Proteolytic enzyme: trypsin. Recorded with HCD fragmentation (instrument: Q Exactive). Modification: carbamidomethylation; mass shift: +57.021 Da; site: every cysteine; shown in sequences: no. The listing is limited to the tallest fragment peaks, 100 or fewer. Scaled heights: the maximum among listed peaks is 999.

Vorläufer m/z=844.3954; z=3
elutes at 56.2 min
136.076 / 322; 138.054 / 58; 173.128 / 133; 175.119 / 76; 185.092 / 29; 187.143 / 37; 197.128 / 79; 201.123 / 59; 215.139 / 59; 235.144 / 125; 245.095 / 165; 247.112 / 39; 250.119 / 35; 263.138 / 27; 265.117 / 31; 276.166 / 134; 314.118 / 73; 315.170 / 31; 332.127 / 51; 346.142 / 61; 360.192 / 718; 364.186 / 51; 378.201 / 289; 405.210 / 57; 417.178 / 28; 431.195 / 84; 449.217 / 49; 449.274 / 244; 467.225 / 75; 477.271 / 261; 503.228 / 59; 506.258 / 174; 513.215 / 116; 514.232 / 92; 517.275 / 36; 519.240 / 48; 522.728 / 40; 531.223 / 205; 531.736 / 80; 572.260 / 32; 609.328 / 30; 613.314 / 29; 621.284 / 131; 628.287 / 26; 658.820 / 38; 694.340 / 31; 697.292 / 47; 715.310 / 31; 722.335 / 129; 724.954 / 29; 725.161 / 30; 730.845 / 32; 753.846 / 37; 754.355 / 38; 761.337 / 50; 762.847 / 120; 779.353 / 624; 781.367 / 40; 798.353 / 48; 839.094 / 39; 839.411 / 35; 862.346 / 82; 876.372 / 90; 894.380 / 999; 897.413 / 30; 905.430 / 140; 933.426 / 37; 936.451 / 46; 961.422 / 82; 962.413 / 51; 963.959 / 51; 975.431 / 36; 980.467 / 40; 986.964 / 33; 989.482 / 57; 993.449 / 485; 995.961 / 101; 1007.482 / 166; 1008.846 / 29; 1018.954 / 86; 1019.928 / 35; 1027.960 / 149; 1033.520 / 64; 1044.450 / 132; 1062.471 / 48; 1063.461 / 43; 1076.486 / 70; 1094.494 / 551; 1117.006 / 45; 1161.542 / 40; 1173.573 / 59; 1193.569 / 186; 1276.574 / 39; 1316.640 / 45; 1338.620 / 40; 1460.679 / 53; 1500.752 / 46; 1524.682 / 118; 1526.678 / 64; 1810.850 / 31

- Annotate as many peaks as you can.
  175.119  y1 +R
276.166  y2 +T
405.210  y3 +E
506.258  y4 +T
621.284  y5 +D
722.335  y6 +T
779.353  y7 +G
894.380  y8 +D
993.449  y9 +V
1094.494  y10 +T
1193.569  y11 +V
1524.682  y14 +PSM(+15.99)
762.847  y14²⁺
1027.960  y20²⁺
215.139  b2 +IT
378.201  b3 +Y
477.271  b4 +V
936.451  b9
1007.482  b10 +A
1338.620  b13 +PSM(+15.99)
761.337  y7-H2O
876.372  y8-H2O
975.431  y9-H2O
1076.486  y10-H2O
1460.679  y14-CH4SO
730.845  y14-CH4SO²⁺
753.846  y14-H2O²⁺
995.961  y20-CH4SO²⁺
1018.954  y20-H2O²⁺
197.128  b2-H2O
360.192  b3-H2O
989.482  b10-H2O
1173.573  b12-H2O
187.143  a2
449.274  a4
173.128  int(VT-CO)
185.092  int(PS)
201.123  int(VT)
235.144  int(YV-CO)
245.095  int(PM(+15.99))
247.112  int(M(+15.99)V)
263.138  int(YV)
265.117  int(TY)
314.118  int(PSM(+15.99)-H2O)
332.127  int(PSM(+15.99))
346.142  int(PM(+15.99)T)
364.186  int(TYV)
431.195  int(PSM(+15.99)V)
531.223  int(PM(+15.99)TGGA)
136.076  immonium Y

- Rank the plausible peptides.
  ITYVPM(+15.99)TGGAPSM(+15.99)VTVDGTDTETR - confident, 99%

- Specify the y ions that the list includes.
  y1, y2, y3, y4, y5, y6, y7, y8, y9, y10, y11, y14 and y20.

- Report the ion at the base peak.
  The signal at m/z 894.380 is annotated y8: the last 8 residues (DGTDTETR), charge 1+.